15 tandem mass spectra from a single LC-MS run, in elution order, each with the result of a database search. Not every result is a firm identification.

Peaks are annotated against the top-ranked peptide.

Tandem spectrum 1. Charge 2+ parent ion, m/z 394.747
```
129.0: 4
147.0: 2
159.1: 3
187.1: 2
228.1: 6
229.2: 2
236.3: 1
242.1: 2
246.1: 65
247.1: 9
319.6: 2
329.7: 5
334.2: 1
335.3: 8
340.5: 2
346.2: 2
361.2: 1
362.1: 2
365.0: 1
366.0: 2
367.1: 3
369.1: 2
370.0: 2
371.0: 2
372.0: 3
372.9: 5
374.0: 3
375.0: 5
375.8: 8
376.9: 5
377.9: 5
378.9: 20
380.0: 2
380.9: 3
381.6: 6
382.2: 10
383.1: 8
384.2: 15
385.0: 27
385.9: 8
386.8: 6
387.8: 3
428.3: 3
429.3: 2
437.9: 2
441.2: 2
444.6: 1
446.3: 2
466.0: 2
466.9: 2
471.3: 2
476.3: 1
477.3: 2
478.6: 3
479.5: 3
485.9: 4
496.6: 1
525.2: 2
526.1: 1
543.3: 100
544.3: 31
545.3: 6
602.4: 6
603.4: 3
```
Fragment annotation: none
Sequences that fit: unassigned
Observed mass: 787.479 Da

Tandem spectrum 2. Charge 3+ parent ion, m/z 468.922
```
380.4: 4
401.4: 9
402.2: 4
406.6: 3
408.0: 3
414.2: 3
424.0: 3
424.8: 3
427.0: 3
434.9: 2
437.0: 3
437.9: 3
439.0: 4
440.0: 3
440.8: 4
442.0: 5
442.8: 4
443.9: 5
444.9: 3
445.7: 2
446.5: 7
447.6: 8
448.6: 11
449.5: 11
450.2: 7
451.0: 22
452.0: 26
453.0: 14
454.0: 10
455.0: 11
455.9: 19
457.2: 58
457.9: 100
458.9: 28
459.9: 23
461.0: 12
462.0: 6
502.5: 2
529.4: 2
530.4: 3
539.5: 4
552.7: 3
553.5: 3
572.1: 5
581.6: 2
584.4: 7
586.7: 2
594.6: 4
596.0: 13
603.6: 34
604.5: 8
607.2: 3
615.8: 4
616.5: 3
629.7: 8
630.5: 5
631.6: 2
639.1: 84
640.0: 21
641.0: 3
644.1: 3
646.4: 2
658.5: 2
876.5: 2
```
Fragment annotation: 401.4 [y3], 529.4 [y4], 658.5 [y5], 603.6 [y10++], 639.1 [y11++], 646.4 [b6], 876.5 [b8]
Sequences that fit: {"KATTLMTEKPER": "90%"}
PTMs: none | Intensity explained: 20% | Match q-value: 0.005 | Observed mass: 1403.744 Da | Stretches of unproven order: T3-M6, P10-R12

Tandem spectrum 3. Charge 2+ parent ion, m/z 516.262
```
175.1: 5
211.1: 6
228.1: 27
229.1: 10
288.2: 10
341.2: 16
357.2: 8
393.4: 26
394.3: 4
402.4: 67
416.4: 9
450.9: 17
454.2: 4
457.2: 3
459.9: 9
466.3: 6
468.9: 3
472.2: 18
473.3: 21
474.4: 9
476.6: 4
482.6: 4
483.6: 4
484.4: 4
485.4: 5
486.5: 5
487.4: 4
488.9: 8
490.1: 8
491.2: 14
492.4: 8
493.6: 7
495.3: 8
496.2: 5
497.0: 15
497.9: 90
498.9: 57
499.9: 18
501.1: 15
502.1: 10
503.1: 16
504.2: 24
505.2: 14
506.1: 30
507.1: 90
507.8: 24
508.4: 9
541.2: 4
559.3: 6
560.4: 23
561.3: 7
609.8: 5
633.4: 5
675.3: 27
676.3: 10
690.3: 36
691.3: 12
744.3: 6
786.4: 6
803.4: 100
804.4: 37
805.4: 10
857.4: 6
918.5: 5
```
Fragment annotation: none
Sequences that fit: unidentified
Observed mass: 1030.509 Da

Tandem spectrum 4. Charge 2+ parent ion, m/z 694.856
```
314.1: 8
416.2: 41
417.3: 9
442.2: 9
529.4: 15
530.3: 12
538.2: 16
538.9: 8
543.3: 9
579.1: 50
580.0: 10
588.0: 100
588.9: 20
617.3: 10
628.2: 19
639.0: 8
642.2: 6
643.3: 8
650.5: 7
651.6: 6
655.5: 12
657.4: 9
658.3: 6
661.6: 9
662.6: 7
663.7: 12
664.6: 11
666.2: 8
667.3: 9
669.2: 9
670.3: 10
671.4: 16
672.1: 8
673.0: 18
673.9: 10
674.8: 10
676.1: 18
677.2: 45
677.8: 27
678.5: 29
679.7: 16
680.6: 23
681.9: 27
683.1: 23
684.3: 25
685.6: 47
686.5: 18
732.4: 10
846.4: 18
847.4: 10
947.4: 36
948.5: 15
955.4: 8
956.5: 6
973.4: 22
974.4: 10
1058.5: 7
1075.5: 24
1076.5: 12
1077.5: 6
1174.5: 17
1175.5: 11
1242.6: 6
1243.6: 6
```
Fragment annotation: none
Sequences that fit: unknown
Observed mass: 1387.697 Da

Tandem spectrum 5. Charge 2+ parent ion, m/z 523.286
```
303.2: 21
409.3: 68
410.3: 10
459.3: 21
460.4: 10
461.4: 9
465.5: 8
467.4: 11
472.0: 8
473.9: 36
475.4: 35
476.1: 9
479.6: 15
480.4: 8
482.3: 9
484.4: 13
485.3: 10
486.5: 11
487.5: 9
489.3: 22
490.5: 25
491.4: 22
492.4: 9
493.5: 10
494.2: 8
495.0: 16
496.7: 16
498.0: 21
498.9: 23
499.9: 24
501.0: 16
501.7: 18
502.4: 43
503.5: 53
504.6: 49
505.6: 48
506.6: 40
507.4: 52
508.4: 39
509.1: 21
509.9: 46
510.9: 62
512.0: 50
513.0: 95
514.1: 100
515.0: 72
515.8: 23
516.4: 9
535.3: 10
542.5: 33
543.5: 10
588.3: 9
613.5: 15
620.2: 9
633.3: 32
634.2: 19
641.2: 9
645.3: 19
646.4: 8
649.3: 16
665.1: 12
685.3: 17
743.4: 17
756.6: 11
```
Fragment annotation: none
Sequences that fit: no reliable match
Observed mass: 1044.557 Da

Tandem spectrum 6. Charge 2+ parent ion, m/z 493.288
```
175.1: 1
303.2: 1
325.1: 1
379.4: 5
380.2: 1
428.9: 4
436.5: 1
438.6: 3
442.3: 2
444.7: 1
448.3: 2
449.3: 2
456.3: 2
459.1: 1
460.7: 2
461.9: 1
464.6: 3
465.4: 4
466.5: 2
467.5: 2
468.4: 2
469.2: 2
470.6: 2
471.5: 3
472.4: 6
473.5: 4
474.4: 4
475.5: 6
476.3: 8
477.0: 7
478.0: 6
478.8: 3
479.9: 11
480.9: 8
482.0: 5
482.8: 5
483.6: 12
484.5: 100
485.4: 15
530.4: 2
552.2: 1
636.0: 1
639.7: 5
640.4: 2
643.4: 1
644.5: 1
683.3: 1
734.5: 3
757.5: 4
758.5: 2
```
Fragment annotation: 530.4 [y4], 757.5 [y6], 379.4 [y6++], 428.9 [y7++], 484.5 [p-H2O++], 758.5 [y6 iso1]
Sequences that fit: {"EVNLNIKR": "70%", "something unlisted": "30%"}
Observed mass: 984.561 Da

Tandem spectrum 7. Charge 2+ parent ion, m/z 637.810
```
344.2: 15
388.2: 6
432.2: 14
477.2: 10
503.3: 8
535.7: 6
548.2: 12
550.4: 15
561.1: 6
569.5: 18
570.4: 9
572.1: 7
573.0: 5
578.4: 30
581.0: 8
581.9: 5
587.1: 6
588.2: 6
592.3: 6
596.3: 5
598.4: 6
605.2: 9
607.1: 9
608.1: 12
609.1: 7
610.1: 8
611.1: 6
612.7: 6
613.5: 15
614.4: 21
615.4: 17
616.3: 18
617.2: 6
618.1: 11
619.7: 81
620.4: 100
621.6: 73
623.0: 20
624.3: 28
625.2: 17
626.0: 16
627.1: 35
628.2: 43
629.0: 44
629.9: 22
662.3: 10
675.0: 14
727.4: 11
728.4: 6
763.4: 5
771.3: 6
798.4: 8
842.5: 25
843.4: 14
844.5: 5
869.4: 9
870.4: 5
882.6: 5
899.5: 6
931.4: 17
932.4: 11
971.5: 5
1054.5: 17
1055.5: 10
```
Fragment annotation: none
Sequences that fit: not identified
Observed mass: 1273.605 Da

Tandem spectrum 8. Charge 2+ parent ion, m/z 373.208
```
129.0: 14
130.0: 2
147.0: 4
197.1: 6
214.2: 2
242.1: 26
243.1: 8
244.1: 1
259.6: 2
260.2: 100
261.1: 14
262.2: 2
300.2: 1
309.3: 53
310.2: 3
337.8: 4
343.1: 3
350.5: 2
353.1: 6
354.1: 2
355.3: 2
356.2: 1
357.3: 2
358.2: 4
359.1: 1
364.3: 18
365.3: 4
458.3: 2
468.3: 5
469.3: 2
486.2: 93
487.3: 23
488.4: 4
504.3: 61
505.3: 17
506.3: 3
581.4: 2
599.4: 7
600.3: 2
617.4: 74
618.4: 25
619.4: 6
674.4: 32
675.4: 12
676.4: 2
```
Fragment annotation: 147.0 [y1], 260.2 [y2], 504.3 [y4], 617.4 [y5], 309.3 [y5++], 674.4 [y6], 337.8 [y6++], 129.0 [b2], 242.1 [b3], 486.2 [b5], 357.3 [y3-H2O], 358.2 [y3-NH3], 353.1 [b4-H2O], 468.3 [b5-H2O], 214.2 [a3], 364.3 [p-H2O++], 354.1 [b4-H2O iso1], 469.3 [b5-H2O iso1], 505.3 [y4 iso1], 618.4 [y5 iso1], 675.4 [y6 iso1]
Sequences that fit: {"AGLEDLK": "70%", "something unlisted": "30%"}
Observed mass: 744.401 Da

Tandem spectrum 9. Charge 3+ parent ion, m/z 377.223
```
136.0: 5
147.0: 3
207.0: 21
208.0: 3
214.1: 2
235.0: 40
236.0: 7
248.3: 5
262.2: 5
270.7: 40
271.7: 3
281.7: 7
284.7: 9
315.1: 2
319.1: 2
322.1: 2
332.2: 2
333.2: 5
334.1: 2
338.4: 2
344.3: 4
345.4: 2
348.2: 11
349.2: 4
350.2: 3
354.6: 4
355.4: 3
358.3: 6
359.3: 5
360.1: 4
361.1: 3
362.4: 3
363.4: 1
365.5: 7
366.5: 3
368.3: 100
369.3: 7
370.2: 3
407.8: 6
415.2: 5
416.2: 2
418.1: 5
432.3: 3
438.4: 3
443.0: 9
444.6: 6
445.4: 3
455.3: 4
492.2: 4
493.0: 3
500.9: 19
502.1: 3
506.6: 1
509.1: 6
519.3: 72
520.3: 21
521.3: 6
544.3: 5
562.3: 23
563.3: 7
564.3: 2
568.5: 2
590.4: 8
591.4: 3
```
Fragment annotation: 147.0 [y1], 562.3 [y4], 455.3 [b4], 568.5 [b5], 284.7 [b5++], 563.3 [y4 iso1]
Sequences that fit: {"LKNVLFMHK": "55%", "something unlisted": "45%"}
Observed mass: 1128.647 Da

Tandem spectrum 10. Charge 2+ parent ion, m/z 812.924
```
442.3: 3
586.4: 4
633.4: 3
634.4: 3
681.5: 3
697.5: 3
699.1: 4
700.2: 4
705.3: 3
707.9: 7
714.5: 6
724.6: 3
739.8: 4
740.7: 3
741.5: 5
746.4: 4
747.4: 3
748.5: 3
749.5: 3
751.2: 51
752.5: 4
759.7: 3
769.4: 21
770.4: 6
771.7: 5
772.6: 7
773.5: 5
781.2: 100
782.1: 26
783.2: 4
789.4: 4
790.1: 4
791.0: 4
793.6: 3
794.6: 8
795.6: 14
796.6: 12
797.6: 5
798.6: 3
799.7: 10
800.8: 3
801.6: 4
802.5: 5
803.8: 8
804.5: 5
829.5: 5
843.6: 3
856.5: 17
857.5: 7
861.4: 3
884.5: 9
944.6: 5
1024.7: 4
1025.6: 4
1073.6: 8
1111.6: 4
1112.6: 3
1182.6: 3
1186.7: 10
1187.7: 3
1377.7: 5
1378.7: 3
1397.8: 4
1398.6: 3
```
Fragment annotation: none
Sequences that fit: unidentified
Observed mass: 1623.833 Da

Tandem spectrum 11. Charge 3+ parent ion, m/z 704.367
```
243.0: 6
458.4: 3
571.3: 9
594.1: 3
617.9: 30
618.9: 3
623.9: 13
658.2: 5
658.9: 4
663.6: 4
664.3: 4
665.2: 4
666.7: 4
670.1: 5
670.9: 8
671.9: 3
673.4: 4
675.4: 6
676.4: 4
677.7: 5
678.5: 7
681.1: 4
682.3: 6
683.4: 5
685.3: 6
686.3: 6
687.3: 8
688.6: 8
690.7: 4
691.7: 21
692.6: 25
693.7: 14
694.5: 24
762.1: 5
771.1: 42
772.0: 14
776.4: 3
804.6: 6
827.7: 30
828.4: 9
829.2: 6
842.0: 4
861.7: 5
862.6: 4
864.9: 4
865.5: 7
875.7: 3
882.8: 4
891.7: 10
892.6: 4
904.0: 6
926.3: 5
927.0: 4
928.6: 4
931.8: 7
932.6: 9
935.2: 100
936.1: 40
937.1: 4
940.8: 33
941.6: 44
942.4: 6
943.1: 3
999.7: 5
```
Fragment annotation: 682.3 [y6], 692.6 [y12++], 827.7 [y14++], 891.7 [y15++], 941.6 [y16++], 999.7 [y17++], 458.4 [b4]
Sequences that fit: {"IDTKNRVVEMGWVVYSSK": "40%", "something unlisted": "60%"}
Observed mass: 2110.079 Da

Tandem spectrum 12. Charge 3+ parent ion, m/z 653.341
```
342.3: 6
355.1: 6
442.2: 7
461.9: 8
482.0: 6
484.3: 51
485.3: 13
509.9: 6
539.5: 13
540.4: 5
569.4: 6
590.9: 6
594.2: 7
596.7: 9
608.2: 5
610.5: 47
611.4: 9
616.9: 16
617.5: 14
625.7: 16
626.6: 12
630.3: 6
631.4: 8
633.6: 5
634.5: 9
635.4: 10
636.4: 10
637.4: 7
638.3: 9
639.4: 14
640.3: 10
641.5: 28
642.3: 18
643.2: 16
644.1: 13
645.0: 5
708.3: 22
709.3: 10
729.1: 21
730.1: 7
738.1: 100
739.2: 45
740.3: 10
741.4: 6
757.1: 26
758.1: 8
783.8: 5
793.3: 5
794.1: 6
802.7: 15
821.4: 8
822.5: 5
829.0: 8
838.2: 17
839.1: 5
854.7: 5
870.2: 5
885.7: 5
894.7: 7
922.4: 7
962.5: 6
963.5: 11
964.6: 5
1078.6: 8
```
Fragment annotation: none
Sequences that fit: no peptide assigned
Observed mass: 1957.001 Da

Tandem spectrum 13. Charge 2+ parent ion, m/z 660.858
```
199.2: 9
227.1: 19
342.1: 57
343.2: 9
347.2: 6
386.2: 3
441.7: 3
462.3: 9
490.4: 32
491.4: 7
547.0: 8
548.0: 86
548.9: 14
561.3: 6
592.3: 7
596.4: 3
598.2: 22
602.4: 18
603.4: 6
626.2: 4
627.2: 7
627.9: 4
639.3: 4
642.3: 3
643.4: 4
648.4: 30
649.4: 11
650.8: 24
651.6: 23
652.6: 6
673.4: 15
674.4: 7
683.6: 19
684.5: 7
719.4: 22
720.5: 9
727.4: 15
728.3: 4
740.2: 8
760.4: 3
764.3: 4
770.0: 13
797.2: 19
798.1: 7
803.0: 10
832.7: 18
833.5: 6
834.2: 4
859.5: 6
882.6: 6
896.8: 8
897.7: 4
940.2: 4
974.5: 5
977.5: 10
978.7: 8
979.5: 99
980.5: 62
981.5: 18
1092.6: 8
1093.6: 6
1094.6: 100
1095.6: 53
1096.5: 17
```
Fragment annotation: none
Sequences that fit: unassigned
Observed mass: 1319.701 Da

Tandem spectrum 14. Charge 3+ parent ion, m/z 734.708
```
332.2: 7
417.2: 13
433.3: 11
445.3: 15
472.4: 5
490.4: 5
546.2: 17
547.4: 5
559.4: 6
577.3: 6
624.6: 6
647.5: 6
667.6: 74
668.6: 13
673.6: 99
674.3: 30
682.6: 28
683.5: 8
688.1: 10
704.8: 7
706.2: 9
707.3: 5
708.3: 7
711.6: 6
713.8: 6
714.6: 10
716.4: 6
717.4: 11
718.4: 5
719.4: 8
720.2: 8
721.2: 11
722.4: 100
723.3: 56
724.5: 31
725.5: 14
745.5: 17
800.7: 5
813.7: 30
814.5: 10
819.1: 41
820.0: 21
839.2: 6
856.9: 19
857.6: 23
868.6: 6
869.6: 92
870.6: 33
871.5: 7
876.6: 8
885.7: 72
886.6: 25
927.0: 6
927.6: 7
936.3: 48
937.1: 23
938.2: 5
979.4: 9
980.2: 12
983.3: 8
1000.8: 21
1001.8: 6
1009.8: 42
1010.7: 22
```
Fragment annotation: 417.2 [y3], 682.6 [y12++], 813.7 [y14++], 856.9 [y15++], 885.7 [y16++], 1009.8 [y18++], 332.2 [b3], 433.3 [b4], 490.4 [b5], 577.3 [b6], 839.2 [b8], 876.6 [y16-H2O++], 673.6 [y18+++ or y12-H2O++], 936.3 [y17++ or b9]
Sequences that fit: {"ALFTGSFDPVTNGHLDIIER": "90%"}
PTMs: none | Intensity explained: 31% | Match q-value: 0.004 | Observed mass: 2201.102 Da | Stretches of unproven order: A1-L2, F7-D8, P9-I17, I18-R20

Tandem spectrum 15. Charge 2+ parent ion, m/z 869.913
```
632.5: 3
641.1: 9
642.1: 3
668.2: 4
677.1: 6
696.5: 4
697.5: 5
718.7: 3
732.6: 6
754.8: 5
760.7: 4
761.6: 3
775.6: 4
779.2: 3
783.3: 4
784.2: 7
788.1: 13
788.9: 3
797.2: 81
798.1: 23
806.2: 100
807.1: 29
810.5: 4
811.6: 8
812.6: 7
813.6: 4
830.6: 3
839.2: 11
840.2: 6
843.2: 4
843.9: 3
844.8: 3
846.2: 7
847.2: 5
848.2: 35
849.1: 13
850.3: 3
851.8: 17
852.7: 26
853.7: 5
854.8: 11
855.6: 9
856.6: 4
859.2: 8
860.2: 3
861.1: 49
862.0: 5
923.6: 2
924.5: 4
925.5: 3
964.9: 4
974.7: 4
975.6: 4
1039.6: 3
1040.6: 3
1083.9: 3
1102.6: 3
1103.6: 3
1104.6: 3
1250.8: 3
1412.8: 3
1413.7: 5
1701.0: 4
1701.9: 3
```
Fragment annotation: none
Sequences that fit: none found
Observed mass: 1737.811 Da

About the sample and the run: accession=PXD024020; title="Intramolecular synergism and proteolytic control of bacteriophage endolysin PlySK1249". Species listed for the study: Streptococcus agalactiae FSL S3-026 and Streptococcus dysgalactiae subsp. equisimilis SK1249. Enzymatic digestion was performed using trypsin. Fragment masses are of low resolution, good to about 0.5 m/z.